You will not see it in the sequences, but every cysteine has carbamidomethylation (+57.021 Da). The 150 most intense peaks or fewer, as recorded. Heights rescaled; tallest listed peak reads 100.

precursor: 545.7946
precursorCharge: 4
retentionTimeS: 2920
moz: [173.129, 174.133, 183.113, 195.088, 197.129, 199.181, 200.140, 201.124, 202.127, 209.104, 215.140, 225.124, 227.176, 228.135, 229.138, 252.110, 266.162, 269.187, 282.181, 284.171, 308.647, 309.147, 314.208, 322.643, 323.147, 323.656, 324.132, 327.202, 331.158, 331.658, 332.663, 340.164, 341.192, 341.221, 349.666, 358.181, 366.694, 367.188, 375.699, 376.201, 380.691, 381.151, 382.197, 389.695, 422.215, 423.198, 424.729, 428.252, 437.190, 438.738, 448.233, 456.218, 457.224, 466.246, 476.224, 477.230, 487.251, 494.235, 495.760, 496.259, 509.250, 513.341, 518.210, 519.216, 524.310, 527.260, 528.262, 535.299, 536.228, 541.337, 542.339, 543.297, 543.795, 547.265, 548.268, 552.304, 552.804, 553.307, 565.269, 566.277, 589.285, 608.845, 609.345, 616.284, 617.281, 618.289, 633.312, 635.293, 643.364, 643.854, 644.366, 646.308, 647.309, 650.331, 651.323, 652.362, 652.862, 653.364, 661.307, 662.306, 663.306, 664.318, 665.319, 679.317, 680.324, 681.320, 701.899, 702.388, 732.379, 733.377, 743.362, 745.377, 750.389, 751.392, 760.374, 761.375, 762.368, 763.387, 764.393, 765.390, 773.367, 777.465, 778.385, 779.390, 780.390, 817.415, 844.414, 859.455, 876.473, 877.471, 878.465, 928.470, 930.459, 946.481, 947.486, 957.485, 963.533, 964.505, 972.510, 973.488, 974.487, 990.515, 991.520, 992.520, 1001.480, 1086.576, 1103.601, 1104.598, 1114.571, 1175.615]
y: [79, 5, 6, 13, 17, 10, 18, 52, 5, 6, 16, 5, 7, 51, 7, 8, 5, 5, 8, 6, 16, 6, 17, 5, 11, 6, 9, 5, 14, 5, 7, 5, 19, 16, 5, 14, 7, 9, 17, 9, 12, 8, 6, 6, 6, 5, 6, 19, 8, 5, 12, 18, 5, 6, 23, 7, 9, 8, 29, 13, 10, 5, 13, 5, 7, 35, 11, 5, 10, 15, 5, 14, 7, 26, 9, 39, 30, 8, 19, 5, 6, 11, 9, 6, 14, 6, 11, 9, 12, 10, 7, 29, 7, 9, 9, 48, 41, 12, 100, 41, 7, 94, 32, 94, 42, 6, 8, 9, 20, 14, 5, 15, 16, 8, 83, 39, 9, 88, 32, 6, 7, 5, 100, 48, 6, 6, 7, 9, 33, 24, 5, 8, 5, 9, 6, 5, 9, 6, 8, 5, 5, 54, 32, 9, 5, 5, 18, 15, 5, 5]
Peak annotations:
y2 284.171
y3 341.192
y4 456.218
y5 527.260
y6 664.318
y6^2 332.663
y7 763.387
y7^2 382.197
y8 876.473
y8^2 438.738
y9 990.515
y9^2 495.760
y10 1103.601
y10^2 552.304
y11^2 608.845
y12^2 652.362
y13^2 701.899
b4 494.235
b5 565.269
b6 679.317
b6^2 340.164
b7 778.385
b7^2 389.695
y2-H2O 266.162
y5-H2O 509.250
y6-H2O 646.308
y6-H2O^2 323.656
y7-H2O 745.377
y9-H2O 972.510
y9-NH3 973.488
y9-NH3^2 487.251
y10-NH3 1086.576
y10-H2O^2 543.297
y12-H2O^2 643.364
b2-H2O 225.124
b4-H2O 476.224
b6-H2O 661.307
b6-H2O^2 331.158
b7-H2O 760.374
b7-H2O^2 380.691
b8-H2O 859.455
b9-H2O 946.481
b12-H2O^2 643.854
a2 215.140
a6 651.323
a7 750.389
int. SL-CO 173.129
int. SL-H2O 183.113
int. GH 195.088
int. LL-CO 199.181
int. LN-CO 200.140
int. SL 201.124
int. HA 209.104
int. LL 227.176
int. LN 228.135
int. NH 252.110
int. SLL 314.208
int. NHA 323.147
int. HAD 324.132
int. NIV 327.202
int. LLN 341.221
int. HADG 381.151
int. HANV 422.215
int. VHAD 423.198
int. SLLN 428.252
int. NHAN 437.190
int. SL-CO 13C 174.133
int. SL 13C 202.127
int. LN 13C 229.138
b6-H2O^2 13C 331.658
y4 13C 457.224
b4-H2O 13C 477.230
y9^2 13C 496.259
y5 13C 528.262
y10-H2O^2 13C 543.795
y10^2 13C 552.804
y10^2 13C2 553.307
b5 13C 566.277
y11^2 13C 609.345
y6-H2O 13C 647.309
y12^2 13C 652.862
y12^2 13C2 653.364
b6-H2O 13C 662.306
b6-H2O 13C2 663.306
y6 13C 665.319
b6 13C 680.324
a7 13C 751.392
b7-H2O 13C 761.375
y7 13C 764.393
y7 13C2 765.390
b7 13C 779.390
b7 13C2 780.390
y8 13C 877.471
b9-H2O 13C 947.486
y9-NH3 13C 974.487
y9 13C 991.520
y9 13C2 992.520
y10 13C 1104.598
Best hit: ELNHANVVSLLNIVHADGHK
Confidence in the match: 99%
PTMs: none
Elemental formula: C95H154N30O29
Calculated monoisotopic mass: 2179.1498 Da
Protein match: Cyclin-dependent kinase 1 (FUG_LOCUS397463, A0A4U9ERW7)
Position in protein: 58-77
Species: Gibberella zeae
Measured neutral mass: 2179.149 Da
Order not fixed by the main ion series: E1-H4, H19-K20

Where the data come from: Sample from Fusarium graminearum. Experimental condition: extract: stress granule-enriched fraction. Proteolytic enzyme: trypsin. Instrument used: Q Exactive.